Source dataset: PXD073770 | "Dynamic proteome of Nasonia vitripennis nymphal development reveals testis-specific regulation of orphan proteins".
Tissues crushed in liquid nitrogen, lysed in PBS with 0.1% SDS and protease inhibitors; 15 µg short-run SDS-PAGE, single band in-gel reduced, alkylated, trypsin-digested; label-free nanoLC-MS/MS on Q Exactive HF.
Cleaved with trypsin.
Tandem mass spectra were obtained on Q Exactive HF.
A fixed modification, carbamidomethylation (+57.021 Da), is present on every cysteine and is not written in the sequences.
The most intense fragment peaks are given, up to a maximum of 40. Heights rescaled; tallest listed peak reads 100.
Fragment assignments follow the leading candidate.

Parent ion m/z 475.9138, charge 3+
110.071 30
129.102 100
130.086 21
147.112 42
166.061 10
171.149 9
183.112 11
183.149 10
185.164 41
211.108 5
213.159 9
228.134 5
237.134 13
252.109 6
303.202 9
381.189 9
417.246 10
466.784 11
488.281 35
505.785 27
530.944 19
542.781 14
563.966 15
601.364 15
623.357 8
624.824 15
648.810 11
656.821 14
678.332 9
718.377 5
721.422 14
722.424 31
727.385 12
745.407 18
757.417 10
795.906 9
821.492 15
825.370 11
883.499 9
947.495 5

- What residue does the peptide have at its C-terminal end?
  K (lysine).

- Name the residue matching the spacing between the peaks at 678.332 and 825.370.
  With a residue mass of 147.035, methionine (M) with oxidation matches the gap of 147.038.

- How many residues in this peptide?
  Length: 13 residues.

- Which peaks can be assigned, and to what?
  147.112: y1 +K, 303.202: y3 +GV, 417.246: y4 +N, 488.281: y5 +A, 601.364: y6 +I, 947.495: y9 +AQM(ox), 542.781: y10 2+ +H, 656.821: y12 2+ +NN, 228.134: b2 +LN, 678.332: b6, 825.370: b7 +M(ox), 129.102: y1-H2O, 130.086: y1-NH3, 883.499: y9-CH4SO, 624.824: y12-CH4SO 2+, 211.108: b2-NH3, 110.071: Imm-H

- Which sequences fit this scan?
  LNNHAQM(ox)IANGVK [almost certain]

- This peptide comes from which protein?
  Apolipophorins (100120378, A0A7M7G5E8), residues 1398 to 1410.

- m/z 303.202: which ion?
  Ion: y3. m/z: 303.202. Corresponds to the last 3 residues (GVK), charge 1+.

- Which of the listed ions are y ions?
  y1, y3, y4, y5, y6, y9, y10 and y12.

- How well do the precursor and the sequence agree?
  The expected m/z is 475.9138, making the error +0.1 ppm.